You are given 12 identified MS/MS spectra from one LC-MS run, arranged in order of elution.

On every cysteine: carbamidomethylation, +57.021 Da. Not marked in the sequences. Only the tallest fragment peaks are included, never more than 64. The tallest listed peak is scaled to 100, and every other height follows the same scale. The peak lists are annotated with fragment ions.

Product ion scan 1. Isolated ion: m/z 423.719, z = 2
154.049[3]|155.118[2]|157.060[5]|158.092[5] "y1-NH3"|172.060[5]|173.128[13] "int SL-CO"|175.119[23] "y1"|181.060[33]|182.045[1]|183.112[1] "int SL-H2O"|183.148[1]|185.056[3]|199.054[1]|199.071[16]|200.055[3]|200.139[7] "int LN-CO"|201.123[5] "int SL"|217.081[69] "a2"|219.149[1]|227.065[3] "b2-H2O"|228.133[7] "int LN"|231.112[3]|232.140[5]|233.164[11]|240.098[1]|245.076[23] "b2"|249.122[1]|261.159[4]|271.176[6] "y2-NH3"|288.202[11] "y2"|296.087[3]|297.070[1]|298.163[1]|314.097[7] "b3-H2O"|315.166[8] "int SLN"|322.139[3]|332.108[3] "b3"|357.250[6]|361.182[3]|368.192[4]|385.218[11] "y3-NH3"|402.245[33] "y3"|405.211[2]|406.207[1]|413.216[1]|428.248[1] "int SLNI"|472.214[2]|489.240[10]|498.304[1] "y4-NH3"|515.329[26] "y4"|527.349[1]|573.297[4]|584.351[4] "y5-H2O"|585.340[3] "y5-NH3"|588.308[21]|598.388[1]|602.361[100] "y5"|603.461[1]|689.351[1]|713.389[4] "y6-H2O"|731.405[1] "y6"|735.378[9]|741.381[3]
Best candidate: DESLNIR
How sure: 0.99

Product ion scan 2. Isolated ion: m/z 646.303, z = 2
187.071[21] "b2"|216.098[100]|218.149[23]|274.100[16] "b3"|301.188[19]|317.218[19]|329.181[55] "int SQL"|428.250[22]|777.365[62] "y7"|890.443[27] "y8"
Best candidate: GESQLSGEELDK
How sure: 0.90

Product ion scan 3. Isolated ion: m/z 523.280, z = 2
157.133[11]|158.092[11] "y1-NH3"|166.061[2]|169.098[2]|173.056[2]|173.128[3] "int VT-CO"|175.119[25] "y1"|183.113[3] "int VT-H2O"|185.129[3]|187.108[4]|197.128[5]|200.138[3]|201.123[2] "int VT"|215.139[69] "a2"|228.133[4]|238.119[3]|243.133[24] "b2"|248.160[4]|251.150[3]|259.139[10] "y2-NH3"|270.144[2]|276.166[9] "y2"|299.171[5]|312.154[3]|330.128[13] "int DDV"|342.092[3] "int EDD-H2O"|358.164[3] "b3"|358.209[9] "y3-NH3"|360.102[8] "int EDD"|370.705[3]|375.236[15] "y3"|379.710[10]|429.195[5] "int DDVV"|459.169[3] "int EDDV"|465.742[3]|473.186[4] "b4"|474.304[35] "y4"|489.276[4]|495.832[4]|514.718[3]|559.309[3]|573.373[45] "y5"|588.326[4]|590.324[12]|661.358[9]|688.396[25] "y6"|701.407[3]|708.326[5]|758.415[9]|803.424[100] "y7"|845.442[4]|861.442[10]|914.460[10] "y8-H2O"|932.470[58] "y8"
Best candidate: IEDDVVVTR
How sure: 0.99

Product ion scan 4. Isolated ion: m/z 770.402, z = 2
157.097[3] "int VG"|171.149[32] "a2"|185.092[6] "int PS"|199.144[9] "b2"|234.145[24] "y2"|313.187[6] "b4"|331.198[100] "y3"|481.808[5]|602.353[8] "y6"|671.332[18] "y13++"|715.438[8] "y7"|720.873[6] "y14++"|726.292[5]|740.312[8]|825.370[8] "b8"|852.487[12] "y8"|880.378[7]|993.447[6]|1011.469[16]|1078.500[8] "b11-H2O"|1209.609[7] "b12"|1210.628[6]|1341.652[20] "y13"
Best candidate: VVGGNCTHLGTIPSK
How sure: 0.99

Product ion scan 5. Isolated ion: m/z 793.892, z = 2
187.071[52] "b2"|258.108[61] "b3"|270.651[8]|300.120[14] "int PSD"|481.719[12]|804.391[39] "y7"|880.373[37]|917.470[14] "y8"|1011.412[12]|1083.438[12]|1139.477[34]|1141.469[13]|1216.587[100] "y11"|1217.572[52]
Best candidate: GEALPSDLSTGQQQR
How sure: 0.90

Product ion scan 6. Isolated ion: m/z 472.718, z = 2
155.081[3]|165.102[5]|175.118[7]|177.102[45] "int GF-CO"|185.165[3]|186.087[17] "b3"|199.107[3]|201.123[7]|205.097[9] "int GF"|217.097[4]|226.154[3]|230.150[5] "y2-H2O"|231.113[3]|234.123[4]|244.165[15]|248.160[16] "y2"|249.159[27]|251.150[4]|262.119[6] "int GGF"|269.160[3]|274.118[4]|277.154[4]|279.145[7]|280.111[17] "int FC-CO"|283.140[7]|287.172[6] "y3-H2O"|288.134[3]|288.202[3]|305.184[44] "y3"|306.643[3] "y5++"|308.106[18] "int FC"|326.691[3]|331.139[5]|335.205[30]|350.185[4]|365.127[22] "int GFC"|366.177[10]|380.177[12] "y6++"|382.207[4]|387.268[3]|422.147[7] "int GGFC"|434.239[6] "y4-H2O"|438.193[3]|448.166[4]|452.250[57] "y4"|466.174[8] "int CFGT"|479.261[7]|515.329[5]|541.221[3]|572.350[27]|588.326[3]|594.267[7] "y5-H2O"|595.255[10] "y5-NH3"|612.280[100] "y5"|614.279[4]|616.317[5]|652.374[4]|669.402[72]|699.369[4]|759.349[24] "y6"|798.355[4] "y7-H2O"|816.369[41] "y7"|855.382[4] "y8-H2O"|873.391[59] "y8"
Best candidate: AGGFCFGTK
How sure: 0.99

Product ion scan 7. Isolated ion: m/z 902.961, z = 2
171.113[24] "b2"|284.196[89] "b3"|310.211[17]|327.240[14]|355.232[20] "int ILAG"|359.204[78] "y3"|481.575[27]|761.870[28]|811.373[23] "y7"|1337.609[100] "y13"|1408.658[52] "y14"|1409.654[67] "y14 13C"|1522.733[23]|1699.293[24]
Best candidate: GIILAGGPESVHEADSPR
How sure: 0.90

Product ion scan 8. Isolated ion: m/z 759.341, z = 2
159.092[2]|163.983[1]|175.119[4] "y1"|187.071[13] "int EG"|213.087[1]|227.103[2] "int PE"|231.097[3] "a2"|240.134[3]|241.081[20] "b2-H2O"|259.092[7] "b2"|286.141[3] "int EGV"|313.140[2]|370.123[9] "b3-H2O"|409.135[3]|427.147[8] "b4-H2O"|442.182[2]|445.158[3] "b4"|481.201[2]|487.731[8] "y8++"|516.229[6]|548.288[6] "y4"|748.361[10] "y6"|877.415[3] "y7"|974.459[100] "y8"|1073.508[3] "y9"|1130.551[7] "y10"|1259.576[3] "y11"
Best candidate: EEEGVPEAEEMIR
How sure: 0.99

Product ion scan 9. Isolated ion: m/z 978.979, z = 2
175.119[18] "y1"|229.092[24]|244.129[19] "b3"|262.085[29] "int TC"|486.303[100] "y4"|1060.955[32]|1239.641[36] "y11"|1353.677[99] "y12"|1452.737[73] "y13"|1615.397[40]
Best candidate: SGVTCVNGAEYAYVPTLR
How sure: 0.90

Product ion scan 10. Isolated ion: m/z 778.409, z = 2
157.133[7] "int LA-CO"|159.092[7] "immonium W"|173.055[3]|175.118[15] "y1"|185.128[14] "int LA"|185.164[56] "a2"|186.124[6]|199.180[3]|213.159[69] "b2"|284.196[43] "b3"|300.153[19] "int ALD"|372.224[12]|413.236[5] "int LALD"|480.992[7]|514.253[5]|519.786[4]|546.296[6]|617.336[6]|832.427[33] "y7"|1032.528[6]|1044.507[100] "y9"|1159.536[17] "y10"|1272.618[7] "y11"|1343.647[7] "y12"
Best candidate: VLALDPDTGAEIWR
How sure: 0.90

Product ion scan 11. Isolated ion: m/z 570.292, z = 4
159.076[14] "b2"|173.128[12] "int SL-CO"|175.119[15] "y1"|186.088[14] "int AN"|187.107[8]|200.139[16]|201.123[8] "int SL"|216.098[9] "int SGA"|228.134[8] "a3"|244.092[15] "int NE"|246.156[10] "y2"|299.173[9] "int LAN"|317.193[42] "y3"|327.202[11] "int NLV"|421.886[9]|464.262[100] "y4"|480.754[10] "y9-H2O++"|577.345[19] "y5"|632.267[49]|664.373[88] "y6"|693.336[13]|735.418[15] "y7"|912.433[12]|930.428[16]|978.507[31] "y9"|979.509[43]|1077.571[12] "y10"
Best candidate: GTPGFSGADLANLVNEASLFAAR
How sure: 0.90

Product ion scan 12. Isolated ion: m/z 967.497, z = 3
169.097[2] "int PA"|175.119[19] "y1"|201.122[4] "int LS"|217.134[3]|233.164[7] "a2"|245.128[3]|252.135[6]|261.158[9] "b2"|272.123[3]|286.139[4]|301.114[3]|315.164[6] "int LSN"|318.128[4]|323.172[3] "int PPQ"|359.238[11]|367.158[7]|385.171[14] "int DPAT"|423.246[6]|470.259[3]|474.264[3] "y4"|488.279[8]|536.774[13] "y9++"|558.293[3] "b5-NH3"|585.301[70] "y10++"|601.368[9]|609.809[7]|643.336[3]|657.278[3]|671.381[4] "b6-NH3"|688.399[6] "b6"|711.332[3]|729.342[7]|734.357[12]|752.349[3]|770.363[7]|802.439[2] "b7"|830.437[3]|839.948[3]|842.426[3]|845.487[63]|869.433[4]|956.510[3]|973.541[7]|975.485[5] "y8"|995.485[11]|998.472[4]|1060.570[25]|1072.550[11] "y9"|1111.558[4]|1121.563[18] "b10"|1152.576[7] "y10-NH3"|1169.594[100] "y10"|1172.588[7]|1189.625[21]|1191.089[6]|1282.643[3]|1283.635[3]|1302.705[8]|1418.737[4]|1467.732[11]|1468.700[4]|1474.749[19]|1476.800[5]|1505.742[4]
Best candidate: FLLSNLNGFDPATDLLPPQEMLALDR
How sure: 0.90
Likely co-fragmented peptide: GAGDADVALVEIGGTVGDIESQPFLEAIR [z=3] - 301.11: b4, 359.24: y3, 488.28: y4, 601.37: y5, 657.28: b8, 770.36: b9, 845.49: y7, 869.43: b10, 973.54: y8, 998.47: b11, 1060.57: y9, 1111.56: b12, 1302.71: y11, 1474.75: y13

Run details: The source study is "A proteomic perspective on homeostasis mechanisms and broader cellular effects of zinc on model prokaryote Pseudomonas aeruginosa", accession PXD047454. Organism(s): Pseudomonas aeruginosa PAO1. Sample conditions: material: cells; medium: M9 minimal medium; time: 16 h (mid-log phase). Protease: trypsin. Spectra were acquired on Q Exactive.